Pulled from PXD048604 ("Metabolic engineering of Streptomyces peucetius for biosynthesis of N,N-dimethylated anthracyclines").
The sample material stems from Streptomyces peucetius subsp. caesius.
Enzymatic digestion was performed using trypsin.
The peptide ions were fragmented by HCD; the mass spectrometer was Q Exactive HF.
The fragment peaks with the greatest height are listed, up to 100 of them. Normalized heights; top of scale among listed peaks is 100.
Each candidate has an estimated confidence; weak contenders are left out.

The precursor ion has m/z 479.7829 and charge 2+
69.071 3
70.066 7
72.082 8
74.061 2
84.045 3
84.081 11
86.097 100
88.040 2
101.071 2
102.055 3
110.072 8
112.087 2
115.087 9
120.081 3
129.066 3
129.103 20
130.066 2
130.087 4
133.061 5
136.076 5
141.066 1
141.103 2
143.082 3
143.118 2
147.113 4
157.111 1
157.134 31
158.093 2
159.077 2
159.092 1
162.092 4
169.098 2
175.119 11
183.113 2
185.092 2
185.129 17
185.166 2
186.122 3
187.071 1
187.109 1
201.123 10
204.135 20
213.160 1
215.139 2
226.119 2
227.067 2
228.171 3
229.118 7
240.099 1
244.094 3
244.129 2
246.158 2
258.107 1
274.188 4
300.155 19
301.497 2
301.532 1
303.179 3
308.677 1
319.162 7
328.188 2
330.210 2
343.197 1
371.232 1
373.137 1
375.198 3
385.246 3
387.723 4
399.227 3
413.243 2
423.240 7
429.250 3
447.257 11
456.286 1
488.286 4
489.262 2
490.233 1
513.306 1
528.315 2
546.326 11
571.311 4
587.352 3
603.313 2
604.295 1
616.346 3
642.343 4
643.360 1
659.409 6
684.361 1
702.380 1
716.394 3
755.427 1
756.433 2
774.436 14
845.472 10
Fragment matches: [(147.113, "y1 +K"), (204.135, "y2 +G"), (319.162, "y3 +D"), (447.257, "y4 +K"), (546.326, "y5 +V"), (659.409, "y6 +L"), (330.210, "y6^2+"), (774.436, "y7 +D"), (387.723, "y7^2+"), (845.472, "y8 +A"), (423.240, "y8^2+"), (185.129, "b2 +IA"), (300.155, "b3 +D"), (413.243, "b4 +L"), (755.427, "b7 +VKD"), (129.103, "y1-H2O"), (130.087, "y1-NH3"), (186.122, "y2-H2O"), (187.109, "y2-NH3"), (429.250, "y4-H2O"), (528.315, "y5-H2O"), (756.433, "y7-H2O"), (157.134, "a2"), (385.246, "a4"), (159.077, "int AD-CO"), (185.166, "int LV-CO"), (187.071, "int AD"), (201.123, "int DL-CO"), (213.160, "int LV"), (228.171, "int VK"), (229.118, "int DL"), (244.129, "int KD"), (328.188, "int DLV"), (343.197, "int VKD"), (399.227, "int ADLV"), (456.286, "int DLVK"), (72.082, "imm. V"), (84.081, "imm. K-NH3"), (86.097, "imm. L/I"), (88.040, "imm. D")]
Hits:
1) IADLVKDGK (0.99)
PTMs: none
Formula: C42H75N11O14
Calculated monoisotopic mass: 957.5495 Da
Intensity explained: 71%
Cleavages seen: 8 of 8
Source protein: DNA gyrase subunit A (gyrA, A0ABY6I8N7)
Residues: 294-302
Observed mass: 957.551 Da
Stretches of unproven order: none